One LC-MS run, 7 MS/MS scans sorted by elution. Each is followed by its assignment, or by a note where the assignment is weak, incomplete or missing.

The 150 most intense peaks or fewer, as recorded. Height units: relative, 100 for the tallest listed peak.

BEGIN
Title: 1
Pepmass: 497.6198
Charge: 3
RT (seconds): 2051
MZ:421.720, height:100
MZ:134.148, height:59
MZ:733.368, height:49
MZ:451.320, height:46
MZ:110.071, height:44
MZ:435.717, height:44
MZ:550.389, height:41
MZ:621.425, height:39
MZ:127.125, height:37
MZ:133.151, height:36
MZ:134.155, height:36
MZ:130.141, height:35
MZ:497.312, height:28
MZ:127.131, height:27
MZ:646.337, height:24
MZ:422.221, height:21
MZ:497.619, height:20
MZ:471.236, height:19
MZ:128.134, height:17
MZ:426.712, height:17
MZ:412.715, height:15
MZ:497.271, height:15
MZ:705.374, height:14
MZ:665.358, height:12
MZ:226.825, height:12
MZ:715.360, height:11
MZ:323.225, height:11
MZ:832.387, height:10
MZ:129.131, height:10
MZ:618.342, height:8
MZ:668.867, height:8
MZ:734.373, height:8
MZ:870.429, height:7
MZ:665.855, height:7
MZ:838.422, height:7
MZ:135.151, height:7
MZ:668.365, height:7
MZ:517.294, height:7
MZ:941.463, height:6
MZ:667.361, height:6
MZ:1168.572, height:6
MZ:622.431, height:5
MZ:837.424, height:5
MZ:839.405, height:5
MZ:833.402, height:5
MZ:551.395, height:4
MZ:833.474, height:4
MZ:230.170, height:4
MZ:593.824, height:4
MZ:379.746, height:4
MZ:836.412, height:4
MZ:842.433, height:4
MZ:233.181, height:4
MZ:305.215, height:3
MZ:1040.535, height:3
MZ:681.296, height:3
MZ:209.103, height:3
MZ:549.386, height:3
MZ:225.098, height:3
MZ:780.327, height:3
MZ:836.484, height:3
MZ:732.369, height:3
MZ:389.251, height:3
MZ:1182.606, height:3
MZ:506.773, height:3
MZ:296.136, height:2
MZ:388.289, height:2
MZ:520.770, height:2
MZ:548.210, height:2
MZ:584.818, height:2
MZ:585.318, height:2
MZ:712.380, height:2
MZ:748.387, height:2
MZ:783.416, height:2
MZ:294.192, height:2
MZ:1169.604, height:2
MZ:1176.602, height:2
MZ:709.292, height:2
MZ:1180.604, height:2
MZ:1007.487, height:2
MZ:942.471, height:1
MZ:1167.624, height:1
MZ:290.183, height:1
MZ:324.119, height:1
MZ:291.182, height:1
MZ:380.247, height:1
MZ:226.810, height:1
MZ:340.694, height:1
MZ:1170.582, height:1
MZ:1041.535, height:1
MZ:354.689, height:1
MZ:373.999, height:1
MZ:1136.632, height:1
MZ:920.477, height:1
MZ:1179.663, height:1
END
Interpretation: (+304.21)-Q(-17.03)TESHAVK(+304.21)
P(correct): 0.75
Peaks accounted for:
451.320  y1
550.389  y2
621.425  y3
379.746  y4^2+
517.294  b2
646.337  b3
733.368  b4
870.429  b5
435.717  b5^2+
941.463  b6
471.236  b6^2+
1040.535  b7
520.770  b7^2+
715.360  b4-H2O
426.712  b5-H2O^2+
618.342  a3
705.374  a4
842.433  a5
497.619  parent^3+
209.103  internal-HA
225.098  internal-SH
296.136  internal-SHA
110.071  H immonium
305.215  tag ion
127.125  tag reporter
127.131  tag reporter
128.134  tag reporter
129.131  tag reporter
130.141  tag reporter
133.151  tag reporter
134.148  tag reporter
134.155  tag reporter
135.151  tag reporter
380.247  y4^2+ M+1
551.395  y2 M+1
622.431  y3 M+1
734.373  b4 M+1
942.471  b6 M+1
1041.535  b7 M+1

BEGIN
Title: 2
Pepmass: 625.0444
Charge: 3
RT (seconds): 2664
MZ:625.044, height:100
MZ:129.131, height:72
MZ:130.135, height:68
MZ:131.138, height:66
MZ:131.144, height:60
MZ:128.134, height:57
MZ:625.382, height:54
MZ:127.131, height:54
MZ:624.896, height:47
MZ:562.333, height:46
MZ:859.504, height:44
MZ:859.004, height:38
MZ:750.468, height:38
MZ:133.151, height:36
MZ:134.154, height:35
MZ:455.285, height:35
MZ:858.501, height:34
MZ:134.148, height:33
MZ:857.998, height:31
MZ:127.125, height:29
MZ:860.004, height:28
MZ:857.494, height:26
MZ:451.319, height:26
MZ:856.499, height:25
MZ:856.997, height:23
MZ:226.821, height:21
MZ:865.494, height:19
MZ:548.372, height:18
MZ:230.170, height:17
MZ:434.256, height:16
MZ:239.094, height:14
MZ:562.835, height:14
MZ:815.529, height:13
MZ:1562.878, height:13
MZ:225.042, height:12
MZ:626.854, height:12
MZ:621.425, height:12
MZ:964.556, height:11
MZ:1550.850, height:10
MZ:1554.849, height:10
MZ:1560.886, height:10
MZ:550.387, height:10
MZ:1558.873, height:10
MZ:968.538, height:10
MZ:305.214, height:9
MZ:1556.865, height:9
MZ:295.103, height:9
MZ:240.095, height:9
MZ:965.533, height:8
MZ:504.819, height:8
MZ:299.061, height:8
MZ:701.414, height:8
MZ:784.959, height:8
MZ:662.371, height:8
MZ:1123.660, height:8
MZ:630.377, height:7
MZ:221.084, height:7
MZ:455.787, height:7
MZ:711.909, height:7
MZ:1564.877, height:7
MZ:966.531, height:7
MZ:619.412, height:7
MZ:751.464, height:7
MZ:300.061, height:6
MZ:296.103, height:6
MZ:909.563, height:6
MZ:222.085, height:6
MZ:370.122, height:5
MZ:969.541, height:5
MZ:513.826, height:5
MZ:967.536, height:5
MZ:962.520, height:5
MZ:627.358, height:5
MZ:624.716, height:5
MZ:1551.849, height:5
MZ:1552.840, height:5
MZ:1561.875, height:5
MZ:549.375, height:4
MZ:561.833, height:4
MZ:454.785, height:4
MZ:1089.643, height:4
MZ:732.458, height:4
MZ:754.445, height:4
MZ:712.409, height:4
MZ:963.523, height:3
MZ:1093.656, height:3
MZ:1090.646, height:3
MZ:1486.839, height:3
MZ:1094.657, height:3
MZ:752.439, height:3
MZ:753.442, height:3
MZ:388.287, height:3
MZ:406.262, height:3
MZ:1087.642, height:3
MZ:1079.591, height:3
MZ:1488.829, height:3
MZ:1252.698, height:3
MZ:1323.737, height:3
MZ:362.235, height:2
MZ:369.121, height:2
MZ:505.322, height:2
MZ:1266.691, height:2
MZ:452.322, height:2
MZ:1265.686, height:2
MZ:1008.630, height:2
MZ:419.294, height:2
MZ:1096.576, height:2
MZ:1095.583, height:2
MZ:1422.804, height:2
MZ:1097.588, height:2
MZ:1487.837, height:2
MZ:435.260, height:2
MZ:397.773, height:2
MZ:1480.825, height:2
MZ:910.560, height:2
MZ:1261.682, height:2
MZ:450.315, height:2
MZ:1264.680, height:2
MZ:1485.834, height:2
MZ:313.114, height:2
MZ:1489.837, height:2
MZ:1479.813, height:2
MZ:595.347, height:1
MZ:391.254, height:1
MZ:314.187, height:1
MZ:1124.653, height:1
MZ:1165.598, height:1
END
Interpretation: (+304.21)-GK(+304.21)DVN(+0.98)EAVK(+304.21)
P(correct): 0.99
Calculated mass: 1872.1138 Da
Order not fixed by the main ion series: none
Peaks accounted for:
451.319  y1
550.387  y2
621.425  y3
750.468  y4
865.494  y5
964.556  y6
1079.591  y7
362.235  b1
397.773  b2^2+
909.563  b3
455.285  b3^2+
1008.630  b4
504.819  b4^2+
1123.660  b5
562.333  b5^2+
1252.698  b6
626.854  b6^2+
1323.737  b7
662.371  b7^2+
1422.804  b8
711.909  b8^2+
732.458  y4-H2O
625.044  parent^3+
305.214  tag ion
127.125  tag reporter
127.131  tag reporter
128.134  tag reporter
129.131  tag reporter
130.135  tag reporter
131.138  tag reporter
131.144  tag reporter
133.151  tag reporter
134.148  tag reporter
134.154  tag reporter
452.322  y1 M+1
455.787  b3^2+ M+1
505.322  b4^2+ M+1
562.835  b5^2+ M+1
625.382  parent^3+ M+1
627.358  b6^2+ M+1
712.409  b8^2+ M+1
910.560  b3 M+1

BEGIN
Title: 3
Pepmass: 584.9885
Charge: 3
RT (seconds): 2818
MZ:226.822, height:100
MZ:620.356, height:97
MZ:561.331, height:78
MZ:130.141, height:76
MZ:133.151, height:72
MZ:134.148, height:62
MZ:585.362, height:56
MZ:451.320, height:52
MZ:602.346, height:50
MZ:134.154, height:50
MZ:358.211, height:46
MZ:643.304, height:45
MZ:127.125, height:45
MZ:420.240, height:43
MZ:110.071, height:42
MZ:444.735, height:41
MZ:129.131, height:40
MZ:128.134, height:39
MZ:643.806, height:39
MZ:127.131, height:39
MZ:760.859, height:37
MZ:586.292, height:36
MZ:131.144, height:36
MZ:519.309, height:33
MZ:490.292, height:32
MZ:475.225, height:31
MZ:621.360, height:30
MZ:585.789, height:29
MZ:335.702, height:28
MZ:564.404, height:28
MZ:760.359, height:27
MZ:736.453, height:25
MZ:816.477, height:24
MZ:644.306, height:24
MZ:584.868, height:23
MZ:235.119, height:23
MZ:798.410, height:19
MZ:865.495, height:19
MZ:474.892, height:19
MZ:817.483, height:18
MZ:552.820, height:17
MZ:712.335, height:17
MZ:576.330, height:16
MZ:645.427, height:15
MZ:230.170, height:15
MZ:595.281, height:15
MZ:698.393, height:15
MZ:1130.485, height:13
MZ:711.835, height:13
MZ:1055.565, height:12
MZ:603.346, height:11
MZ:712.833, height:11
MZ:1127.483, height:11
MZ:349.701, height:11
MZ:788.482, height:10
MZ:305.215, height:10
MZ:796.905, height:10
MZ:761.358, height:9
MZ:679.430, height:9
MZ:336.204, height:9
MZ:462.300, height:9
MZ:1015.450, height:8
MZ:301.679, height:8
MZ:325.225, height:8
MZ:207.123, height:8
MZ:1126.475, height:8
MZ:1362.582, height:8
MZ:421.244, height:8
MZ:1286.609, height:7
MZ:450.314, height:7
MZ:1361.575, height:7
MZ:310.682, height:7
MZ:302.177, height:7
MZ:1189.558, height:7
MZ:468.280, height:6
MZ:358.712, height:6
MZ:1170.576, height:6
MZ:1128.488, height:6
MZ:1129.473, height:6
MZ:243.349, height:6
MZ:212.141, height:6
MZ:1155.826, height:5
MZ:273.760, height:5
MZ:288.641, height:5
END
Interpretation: (+304.21)-GQAHW(+3.99)EGDIK(+304.21)
P(correct): 0.90
Calculated mass: 1751.9452 Da
Order not fixed by the main ion series: G1-Q2
Peaks accounted for:
451.320  y1
564.404  y2
679.430  y3
736.453  y4
865.495  y5
1055.565  y6
490.292  b2
561.331  b3
698.393  b4
349.701  b4^2+
444.735  b5^2+
1189.558  b8
595.281  b8^2+
643.304  b9-NH3^2+
462.300  a2
110.071  H immonium
305.215  tag ion
127.125  tag reporter
127.131  tag reporter
128.134  tag reporter
129.131  tag reporter
130.141  tag reporter
131.144  tag reporter
133.151  tag reporter
134.148  tag reporter
134.154  tag reporter
643.806  b9-NH3^2+ M+1
644.306  b9-NH3^2+ M+2

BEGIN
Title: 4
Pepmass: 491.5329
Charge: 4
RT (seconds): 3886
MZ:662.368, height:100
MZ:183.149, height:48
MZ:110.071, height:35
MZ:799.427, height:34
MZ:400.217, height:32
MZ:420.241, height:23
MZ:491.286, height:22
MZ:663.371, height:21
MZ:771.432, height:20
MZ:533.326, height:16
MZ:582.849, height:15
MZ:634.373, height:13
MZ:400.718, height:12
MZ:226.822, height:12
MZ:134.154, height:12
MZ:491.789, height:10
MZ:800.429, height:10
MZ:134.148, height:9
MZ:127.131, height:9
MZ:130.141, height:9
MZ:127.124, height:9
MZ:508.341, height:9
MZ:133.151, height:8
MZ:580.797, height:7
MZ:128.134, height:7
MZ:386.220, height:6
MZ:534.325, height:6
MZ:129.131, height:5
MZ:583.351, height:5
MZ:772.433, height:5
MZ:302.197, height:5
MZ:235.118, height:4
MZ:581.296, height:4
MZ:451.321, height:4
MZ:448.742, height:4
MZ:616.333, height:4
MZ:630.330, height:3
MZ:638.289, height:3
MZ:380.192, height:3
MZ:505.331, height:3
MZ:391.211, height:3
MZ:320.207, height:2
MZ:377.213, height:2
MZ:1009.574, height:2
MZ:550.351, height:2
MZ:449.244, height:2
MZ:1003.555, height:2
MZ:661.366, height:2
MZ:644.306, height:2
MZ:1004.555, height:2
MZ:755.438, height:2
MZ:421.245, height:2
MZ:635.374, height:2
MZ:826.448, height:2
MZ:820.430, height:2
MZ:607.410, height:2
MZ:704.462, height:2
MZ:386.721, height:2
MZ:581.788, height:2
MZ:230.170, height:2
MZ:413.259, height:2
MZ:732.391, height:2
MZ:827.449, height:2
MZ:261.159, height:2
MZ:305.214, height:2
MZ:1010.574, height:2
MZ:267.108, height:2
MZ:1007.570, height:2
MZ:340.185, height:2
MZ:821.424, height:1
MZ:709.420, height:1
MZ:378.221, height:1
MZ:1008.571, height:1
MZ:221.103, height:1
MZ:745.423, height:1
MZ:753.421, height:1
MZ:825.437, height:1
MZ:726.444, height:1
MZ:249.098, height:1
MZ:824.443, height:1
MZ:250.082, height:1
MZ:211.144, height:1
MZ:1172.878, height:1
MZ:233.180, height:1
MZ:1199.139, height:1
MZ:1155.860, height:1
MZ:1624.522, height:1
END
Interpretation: (+304.21)-DLEHPIEVPVGK(+304.21), carrying a sodium ion in place of a proton (+21.982 Da) at an undetermined site
P(correct): 0.90
Peaks accounted for:
451.321  y1
508.341  y2
607.410  y3
704.462  y4
582.849  y8^2+
420.241  b1
533.326  b2
662.368  b3
799.427  b4
400.217  b4^2+
448.742  b5^2+
580.797  b7^2+
630.330  b8^2+
391.211  b4-H2O^2+
505.331  a2
634.373  a3
771.432  a4
183.149  internal-PI-CO
211.144  internal-PI
235.118  internal-HP
249.098  internal-EH-H2O
267.108  internal-EH
380.192  internal-LEH
110.071  H immonium
305.214  tag ion
127.124  tag reporter
127.131  tag reporter
128.134  tag reporter
129.131  tag reporter
130.141  tag reporter
133.151  tag reporter
134.148  tag reporter
134.154  tag reporter
400.718  b4^2+ M+1
421.245  b1 M+1
449.244  b5^2+ M+1
534.325  b2 M+1
581.296  b7^2+ M+1
583.351  y8^2+ M+1
635.374  a3 M+1
663.371  b3 M+1
772.433  a4 M+1
800.429  b4 M+1

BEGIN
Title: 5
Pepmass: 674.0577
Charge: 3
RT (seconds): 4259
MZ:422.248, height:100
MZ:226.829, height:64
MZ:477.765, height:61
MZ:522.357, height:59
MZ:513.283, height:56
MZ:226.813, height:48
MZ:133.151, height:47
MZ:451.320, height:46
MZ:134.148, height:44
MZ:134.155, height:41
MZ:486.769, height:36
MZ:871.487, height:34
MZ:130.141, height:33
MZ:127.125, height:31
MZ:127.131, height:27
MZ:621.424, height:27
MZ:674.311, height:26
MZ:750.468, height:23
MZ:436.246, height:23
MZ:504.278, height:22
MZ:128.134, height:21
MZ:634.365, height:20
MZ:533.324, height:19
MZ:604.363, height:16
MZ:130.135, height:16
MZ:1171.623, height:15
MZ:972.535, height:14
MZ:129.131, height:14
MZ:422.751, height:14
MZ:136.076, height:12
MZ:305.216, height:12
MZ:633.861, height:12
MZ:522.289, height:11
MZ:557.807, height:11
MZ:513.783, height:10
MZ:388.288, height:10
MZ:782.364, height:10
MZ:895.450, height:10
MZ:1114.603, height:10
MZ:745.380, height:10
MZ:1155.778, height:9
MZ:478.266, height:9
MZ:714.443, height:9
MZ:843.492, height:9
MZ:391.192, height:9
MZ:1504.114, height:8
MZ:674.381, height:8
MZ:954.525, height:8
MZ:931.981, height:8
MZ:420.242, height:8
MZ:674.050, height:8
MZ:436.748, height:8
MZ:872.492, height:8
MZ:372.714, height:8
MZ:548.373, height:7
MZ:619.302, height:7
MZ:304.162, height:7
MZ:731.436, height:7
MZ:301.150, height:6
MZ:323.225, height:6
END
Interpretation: (+304.21)-DIAD(-18.01)AVTAAGVEVAK(+304.21)
P(correct): 0.85
Calculated mass: 2019.1498 Da
Order not fixed by the main ion series: D4-V6
Peaks accounted for:
451.320  y1
522.357  y2
621.424  y3
750.468  y4
420.242  b1
533.324  b2
604.363  b3
871.487  b6
972.535  b7
1114.603  b9
1171.623  b10
954.525  b7-H2O
843.492  a6
301.150  internal-TAAG
305.216  tag ion
127.125  tag reporter
127.131  tag reporter
128.134  tag reporter
129.131  tag reporter
130.135  tag reporter
130.141  tag reporter
133.151  tag reporter
134.148  tag reporter
134.155  tag reporter
872.492  b6 M+1

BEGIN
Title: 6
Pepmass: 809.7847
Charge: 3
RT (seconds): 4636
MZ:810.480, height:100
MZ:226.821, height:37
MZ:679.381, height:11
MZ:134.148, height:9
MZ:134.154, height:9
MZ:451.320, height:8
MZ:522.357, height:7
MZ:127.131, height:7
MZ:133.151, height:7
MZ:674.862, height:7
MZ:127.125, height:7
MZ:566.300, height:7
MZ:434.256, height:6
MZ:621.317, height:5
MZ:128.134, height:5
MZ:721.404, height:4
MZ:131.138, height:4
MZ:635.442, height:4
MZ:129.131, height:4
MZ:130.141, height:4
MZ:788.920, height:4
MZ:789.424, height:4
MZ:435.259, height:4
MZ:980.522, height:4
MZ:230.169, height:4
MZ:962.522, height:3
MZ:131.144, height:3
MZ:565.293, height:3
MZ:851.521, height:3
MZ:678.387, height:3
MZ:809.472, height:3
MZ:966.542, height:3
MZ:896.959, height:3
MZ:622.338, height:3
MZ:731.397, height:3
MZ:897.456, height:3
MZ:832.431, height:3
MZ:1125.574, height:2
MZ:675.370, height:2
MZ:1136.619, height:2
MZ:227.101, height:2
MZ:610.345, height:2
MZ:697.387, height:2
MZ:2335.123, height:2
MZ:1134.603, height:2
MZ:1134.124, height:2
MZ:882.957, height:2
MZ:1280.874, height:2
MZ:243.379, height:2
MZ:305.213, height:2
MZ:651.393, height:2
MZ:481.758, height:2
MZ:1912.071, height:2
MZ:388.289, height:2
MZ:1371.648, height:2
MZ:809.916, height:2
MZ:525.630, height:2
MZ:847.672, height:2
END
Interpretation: (+304.21)-RGELGIMGTELN(+0.98)SELAK(+304.21)
P(correct): 0.99
Calculated mass: 2426.3336 Da
Order not fixed by the main ion series: R1-T9
Peaks accounted for:
451.320  y1
522.357  y2
635.442  y3
851.521  y5
966.542  y6
610.345  b9^2+
674.862  b10^2+
731.397  b11^2+
788.920  b12^2+
832.431  b13^2+
896.959  b14^2+
305.213  tag ion
127.125  tag reporter
127.131  tag reporter
128.134  tag reporter
129.131  tag reporter
130.141  tag reporter
131.138  tag reporter
131.144  tag reporter
133.151  tag reporter
134.148  tag reporter
134.154  tag reporter
675.370  b10^2+ M+1
789.424  b12^2+ M+1
897.456  b14^2+ M+1

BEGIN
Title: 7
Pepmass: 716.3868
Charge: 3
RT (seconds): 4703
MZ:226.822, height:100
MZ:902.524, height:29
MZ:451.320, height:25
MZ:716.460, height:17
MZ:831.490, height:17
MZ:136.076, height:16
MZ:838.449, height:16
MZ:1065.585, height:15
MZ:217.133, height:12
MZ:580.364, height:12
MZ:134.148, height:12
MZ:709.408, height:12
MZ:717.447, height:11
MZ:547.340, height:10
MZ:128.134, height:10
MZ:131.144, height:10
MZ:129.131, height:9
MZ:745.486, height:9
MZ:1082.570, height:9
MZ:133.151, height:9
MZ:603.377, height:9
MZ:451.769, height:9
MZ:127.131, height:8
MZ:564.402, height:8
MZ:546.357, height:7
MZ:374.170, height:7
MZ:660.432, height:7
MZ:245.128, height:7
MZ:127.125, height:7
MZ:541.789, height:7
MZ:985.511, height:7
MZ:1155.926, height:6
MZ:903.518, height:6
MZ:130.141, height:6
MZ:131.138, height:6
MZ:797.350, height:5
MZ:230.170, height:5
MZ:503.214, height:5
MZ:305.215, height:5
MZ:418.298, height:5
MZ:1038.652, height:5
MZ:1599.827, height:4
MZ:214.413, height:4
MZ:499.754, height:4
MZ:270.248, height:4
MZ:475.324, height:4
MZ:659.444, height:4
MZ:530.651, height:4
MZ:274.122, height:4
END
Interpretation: (+304.21)-IQIGN(+0.98)AYPFEEEK(+304.21)
P(correct): 0.85
Lower-ranked matches: (+304.21)-IQ(+0.98)IGNAYPFEEEK(+304.21) (prob. 0.15)
The fragments leave the site open.
Calculated mass: 2146.1443 Da
Order not fixed by the main ion series: G4-N5
Peaks accounted for under the best match:
451.320  y1
580.364  y2
709.408  y3
838.449  y4
985.511  y5
1082.570  y6
541.789  y6^2+
418.298  b1
546.357  b2
659.444  b3
831.490  b5
902.524  b6
1065.585  b7
217.133  internal-PF-CO
245.128  internal-PF
374.170  internal-PFE
503.214  internal-PFEE
136.076  Y immonium
305.215  tag ion
127.125  tag reporter
127.131  tag reporter
128.134  tag reporter
129.131  tag reporter
130.141  tag reporter
131.138  tag reporter
131.144  tag reporter
133.151  tag reporter
134.148  tag reporter

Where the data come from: Peptides were generated by digestion with trypsin. Acquired on Orbitrap Fusion Lumos.